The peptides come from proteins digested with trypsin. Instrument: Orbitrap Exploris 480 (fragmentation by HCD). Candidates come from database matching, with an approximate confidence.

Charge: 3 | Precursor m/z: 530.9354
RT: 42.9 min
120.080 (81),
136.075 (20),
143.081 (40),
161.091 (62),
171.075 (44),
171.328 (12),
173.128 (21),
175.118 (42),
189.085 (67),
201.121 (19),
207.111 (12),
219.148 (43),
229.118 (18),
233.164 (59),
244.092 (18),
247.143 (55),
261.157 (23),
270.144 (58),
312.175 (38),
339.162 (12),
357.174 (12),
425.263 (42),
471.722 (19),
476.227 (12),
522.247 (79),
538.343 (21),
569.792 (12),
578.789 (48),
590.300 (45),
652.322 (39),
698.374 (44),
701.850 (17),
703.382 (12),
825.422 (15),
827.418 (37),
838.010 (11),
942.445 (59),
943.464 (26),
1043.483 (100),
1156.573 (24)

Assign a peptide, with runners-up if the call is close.
STVFLTDEC[+57.0215]ILHR [high]

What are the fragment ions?
- y8, 1043.483
- imm. F, 120.080
- y8++, 522.247
- b2, 189.085
- a2, 161.091
- y7, 942.445
- b3-H2O, 270.144
- internal-VF, 247.143
- y9++, 578.789
- y5, 698.374
- b2-H2O, 171.075
- internal-VF-CO, 219.148
- y3, 425.263
- y1, 175.118
- y10++, 652.322
- y2, 312.175
- y6, 827.418
- y9, 1156.573
- y4-NH3++, 261.157
- internal-TV-CO, 173.128
- y4, 538.343
- internal-TV, 201.121
- y7++, 471.722
- y11++, 701.850
- y9-H2O++, 569.792